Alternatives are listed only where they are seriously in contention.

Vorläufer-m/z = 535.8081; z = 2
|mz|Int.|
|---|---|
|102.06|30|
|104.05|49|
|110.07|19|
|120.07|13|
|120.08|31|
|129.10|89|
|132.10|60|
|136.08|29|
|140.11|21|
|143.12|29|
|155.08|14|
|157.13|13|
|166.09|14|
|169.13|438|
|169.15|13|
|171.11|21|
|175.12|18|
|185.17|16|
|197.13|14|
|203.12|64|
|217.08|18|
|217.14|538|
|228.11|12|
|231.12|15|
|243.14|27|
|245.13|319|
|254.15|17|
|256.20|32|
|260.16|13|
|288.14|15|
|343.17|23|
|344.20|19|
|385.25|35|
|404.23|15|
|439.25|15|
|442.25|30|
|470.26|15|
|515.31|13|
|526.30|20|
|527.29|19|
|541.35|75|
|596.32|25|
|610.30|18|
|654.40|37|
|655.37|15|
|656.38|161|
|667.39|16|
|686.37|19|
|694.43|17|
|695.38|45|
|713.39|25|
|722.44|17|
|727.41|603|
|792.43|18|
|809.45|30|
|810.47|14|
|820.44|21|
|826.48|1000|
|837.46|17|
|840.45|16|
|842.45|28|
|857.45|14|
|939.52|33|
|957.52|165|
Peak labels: y1 at 132.10, y4 at 385.25, y5 at 541.35, y6 at 656.38, y7 at 727.41, y8 at 826.48, y9 at 957.52, b2 at 245.13, b3 at 344.20, b6 at 686.37, b8 at 840.45, b9 at 939.52, b9++ at 470.26, y8-NH3 at 809.45, a2 at 217.14, parent-NH3++ at 527.29, int(VA-CO) at 143.12, int(PG) at 155.08, int(VA) at 171.11, int(MV-CO) at 203.12, int(MV) at 231.12, int(PGV) at 254.15, int(ADR) at 343.17, int(VADR) at 442.25, imm. M at 104.05
Plausible peptides:
1) LMVADRPGVL (99%)
Mods: none
Chemical formula: C47H83N13O13S
Error: +5.8 ppm
Bond coverage: 8 of 9
Protein: Homoserine dehydrogenase (SAMN02745219_03400, A0A1M6MCQ2)
Protein positions: 354-363
Observed mass: 1069.602 Da
Termini: one end was not made by the enzyme

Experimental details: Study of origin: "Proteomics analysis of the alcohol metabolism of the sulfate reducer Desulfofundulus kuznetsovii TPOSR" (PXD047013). Sample: Desulfofundulus sp. TPOSR. The sample: strain: TPOSR (DSM 110707); genome: GCF_011393055.1; material: cells; treatment: methanol (20 mM) as electron donor; time: mid-exponential phase. Peptides were generated by digestion with trypsin. Acquisition details: instrument Orbitrap Exploris 480, fragmentation HCD.